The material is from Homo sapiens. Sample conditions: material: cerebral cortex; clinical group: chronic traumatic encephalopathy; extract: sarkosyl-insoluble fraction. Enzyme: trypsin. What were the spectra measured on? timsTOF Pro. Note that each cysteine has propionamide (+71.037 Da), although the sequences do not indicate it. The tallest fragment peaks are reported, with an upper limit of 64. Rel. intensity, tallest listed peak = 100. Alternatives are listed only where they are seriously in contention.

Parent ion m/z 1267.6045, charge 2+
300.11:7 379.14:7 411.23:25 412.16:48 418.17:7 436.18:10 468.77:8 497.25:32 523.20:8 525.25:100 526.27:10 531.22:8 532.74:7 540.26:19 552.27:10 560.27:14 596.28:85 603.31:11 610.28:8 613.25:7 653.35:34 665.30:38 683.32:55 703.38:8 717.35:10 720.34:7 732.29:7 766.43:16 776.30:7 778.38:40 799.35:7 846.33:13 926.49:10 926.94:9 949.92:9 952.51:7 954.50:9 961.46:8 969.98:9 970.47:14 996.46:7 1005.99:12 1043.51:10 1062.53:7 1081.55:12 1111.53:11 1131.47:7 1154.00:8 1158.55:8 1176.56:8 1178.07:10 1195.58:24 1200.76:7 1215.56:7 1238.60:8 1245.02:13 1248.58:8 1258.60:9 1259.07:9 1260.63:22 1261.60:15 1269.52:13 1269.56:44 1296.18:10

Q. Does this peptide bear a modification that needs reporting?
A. Yes, it carries cyclisation to pyroglutamate on the N-terminus.

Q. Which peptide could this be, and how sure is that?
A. [Gln->pyro-Glu]-QWNLASPSEETLNEGEILEYTK (almost certain)

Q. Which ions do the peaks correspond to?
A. 411.23 is y3 | 412.16 is b3 | 497.25 is a4 | 525.25 is b4 | 540.26 is y4 | 596.28 is b5 | 653.35 is y5 | 665.30 is b6-H2O | 683.32 is b6 | 766.43 is y6 | 952.51 is y8 | 961.46 is y17-NH3 2+ | 1081.55 is y9 | 1195.58 is y10 | 1258.60 is precursor-H2O 2+ | 1259.07 is precursor-NH3 2+

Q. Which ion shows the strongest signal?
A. Peak m/z 525.25 -> b4: the first 4 residues (QWNL), charge 1+.

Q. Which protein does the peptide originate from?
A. Calmodulin-regulated spectrin-associated protein 2 (CAMSAP2, Q08AD1), residues 872 to 893.